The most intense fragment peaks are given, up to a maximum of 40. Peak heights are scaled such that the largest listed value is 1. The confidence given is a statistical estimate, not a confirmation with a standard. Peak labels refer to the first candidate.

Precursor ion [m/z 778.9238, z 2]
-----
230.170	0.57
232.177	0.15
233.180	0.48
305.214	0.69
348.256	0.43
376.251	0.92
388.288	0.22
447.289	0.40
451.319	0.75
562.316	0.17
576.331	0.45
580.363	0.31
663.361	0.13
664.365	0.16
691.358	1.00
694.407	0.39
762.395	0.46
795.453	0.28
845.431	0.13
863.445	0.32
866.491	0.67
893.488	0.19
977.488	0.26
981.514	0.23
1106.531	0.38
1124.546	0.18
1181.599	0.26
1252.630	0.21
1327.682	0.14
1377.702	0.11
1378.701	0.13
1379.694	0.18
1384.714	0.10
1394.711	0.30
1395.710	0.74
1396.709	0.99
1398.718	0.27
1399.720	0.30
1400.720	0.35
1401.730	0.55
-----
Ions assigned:
y(1) +K(+304.21) 451.319
y(2) +E 580.363
y(3) +N 694.407
y(4) +T 795.453
y(5) +A 866.491
y(6) +D 981.514
y(8) +AE 1181.599
b(1) +(+304.21)-A 376.251
b(2) +A 447.289
b(3) +E 576.331
b(4) +D 691.358
b(5) +A 762.395
b(6) +T 863.445
b(7) +N 977.488
b(8) +E 1106.531
b(6)-18 845.431
a(1) 348.256
a(4) 663.361
whole tag 305.214
First choice: (+304.21)-AAEDATNEK(+304.21) - secure
Calculated monoisotopic mass: 1555.8339 Da | Explained intensity: 57% | Cleavages seen: 8 of 8 | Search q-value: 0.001 | From protein: Neurofilament light polypeptide (NEFL, P07196) | Order not fixed by the main ion series: none

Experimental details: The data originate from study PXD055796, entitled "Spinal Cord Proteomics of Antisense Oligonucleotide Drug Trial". The sample under study is from Homo sapiens. Conditions of this sample: run type: fraction series; material: spinal cord tissue; extract: high-pH reversed-phase peptide fraction; fraction: 43. Digestion enzyme: trypsin. Tandem mass spectra were obtained on Orbitrap Astral by means of HCD fragmentation.